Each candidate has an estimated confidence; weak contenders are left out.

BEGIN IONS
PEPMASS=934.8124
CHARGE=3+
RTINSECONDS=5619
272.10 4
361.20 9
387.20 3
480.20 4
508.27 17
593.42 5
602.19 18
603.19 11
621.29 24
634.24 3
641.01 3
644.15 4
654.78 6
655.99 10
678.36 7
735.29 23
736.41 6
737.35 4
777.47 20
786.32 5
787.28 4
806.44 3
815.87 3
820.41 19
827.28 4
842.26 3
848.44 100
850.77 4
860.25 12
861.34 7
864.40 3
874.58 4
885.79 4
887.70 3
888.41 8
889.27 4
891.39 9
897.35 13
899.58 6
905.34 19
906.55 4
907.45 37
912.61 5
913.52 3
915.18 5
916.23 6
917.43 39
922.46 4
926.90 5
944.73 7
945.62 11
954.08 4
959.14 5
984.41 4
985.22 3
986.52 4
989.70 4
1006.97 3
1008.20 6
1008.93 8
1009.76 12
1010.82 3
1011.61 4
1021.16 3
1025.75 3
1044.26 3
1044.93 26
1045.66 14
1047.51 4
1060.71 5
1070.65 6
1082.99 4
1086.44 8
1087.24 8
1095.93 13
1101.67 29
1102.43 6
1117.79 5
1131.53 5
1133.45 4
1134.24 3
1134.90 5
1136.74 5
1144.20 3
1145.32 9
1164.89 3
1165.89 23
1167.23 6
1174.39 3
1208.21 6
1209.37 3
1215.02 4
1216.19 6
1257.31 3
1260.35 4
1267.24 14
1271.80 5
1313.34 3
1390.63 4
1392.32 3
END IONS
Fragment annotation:
  272.10 y2
  387.20 y3
  602.19 y5
  786.32 y7
  888.41 b14^2+
  1008.93 b16^2+
  1044.93 b17^2+
  897.35 y8-H2O
Sequences that fit:
  [TMT6plex]-LLSTLAEESSEQQELEALSQDPR 0.90
Modifications: a TMT 6/10/11-plex tag on the N-terminus
Formula: C115[13C]4H197N30[15N]O46
Theoretical neutral mass: 2801.4134 Da
Error: +0.7 ppm
Share of listed intensity explained: 10%
Cleavages seen: 6 of 22
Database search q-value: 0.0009

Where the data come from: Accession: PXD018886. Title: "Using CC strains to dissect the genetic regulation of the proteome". Source species: Mus musculus. Sample details: material: liver; strain: Collaborative Cross inbred strains (mixed); mixed: 10 Collaborative Cross mice of both sexes plus pooled reference channel. Protease: trypsin. How were the spectra acquired? On Orbitrap Fusion Lumos, using CID. Expect fragment mass errors of up to 0.5 m/z.